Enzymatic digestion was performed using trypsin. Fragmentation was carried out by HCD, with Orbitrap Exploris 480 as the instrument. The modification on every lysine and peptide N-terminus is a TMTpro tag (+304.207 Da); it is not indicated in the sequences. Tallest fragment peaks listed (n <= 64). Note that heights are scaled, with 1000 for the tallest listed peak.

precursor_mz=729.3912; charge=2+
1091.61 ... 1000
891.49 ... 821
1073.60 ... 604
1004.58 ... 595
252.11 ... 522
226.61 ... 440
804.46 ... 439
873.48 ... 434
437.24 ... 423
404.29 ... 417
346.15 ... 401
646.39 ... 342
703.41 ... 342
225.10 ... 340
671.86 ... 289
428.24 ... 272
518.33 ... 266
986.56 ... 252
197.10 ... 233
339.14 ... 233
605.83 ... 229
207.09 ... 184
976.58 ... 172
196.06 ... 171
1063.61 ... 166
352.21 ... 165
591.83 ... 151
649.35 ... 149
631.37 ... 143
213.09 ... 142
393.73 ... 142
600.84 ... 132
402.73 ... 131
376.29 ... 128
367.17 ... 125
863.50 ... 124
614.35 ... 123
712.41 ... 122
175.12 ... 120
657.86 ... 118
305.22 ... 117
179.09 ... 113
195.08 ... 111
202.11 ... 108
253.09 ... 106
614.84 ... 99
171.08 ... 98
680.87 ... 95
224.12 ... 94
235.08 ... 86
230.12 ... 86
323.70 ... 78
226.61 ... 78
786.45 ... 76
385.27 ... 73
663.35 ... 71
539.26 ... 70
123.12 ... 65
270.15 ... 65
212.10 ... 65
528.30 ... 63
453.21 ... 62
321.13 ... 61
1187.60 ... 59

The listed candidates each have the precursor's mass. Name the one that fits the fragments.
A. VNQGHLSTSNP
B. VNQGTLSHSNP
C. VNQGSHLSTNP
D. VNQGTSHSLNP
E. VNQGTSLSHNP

Option E: VNQGTSLSHNP. Ion types: b and y; matched: 7 for A, 9 for B, 7 for C, 9 for D and 12 for E.

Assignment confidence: confident
Explained peaks:
1091.61: b8
891.49: b6
1073.60: b8-18
1004.58: b7
252.11: internal-HN
804.46: b5
873.48: b6-18
404.29: b1
646.39: b3
703.41: b4
225.10: internal-SH
671.86: b10(2+)
518.33: b2
986.56: b7-18
197.10: internal-SH-28
339.14: internal-SHN
605.83: b9-18(2+)
207.09: internal-SH-18
976.58: a7
1063.61: a8
213.09: y2-17
376.29: a1
367.17: y3
863.50: a6
305.22: cleaved tag
614.84: b9(2+)
224.12: internal-HN-28
230.12: y2
786.45: b5-18
663.35: b10-17(2+)
212.10: y2-18
321.13: internal-SHN-18